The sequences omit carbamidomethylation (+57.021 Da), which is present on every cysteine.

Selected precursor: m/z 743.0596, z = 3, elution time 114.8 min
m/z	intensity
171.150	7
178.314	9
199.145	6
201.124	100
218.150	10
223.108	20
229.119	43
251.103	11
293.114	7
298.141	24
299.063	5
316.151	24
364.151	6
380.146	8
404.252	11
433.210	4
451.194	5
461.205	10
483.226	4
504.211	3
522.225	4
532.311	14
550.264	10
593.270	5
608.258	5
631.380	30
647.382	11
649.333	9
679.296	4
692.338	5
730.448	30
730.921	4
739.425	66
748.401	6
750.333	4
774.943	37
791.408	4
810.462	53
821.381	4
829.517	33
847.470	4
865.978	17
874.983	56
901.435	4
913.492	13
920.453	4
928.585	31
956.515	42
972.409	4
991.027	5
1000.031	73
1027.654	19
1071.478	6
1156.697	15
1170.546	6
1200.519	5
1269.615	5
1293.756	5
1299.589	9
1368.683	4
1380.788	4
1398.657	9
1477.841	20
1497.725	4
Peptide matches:
1) N(+0.98)LSYEAAPSHEVVVVVQSVAK	very high
Modifications: deamidation on N1
Molecular formula: C99H159N25O33
Monoisotopic mass: 2226.1532 Da
Precursor mass error: +1.7 ppm
Intensity explained: 90%
Backbone bonds with an ion: 17 of 20
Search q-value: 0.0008
Organism: Homo sapiens
Neutral mass: 2226.157 Da
Peaks accounted for:
mz,ion
201.124,a2
1000.031,y19^2
739.425,y14^2
874.983,y17^2
810.462,y16^2
229.119,b2
956.515,y18^2
774.943,y15^2
829.517,y8
928.585,y9
631.380,y6
730.448,y7
298.141,b3-H2O
316.151,b3
1477.841,y14
223.108,int SY-CO
1027.654,y10
865.978,y17-H2O^2
1156.697,y11
532.311,y5
647.382,y12^2
404.252,y4
251.103,int SY
218.150,y2
550.264,int PSHEV
461.205,b4-H2O
1299.589,b12
1398.657,b13
649.333,int PSHEVV
380.146,int SYE
171.150,int VV-CO
293.114,int YE
1071.478,b10
364.151,int YEA
199.145,int VV
451.194,int PSHE
608.258,b5
1200.519,b11
1293.756,y12
991.027,y19-H2O^2
1497.725,b14
1380.788,y13
750.333,b7
679.296,b6

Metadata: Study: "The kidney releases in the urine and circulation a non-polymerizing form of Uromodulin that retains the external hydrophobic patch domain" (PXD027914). The biological material was derived from Homo sapiens. Experimental condition: method: Orbitrap Fusion Lumos, trypsin digest, EThcD. The digest was prepared with trypsin. MS/MS fragmentation: HCD.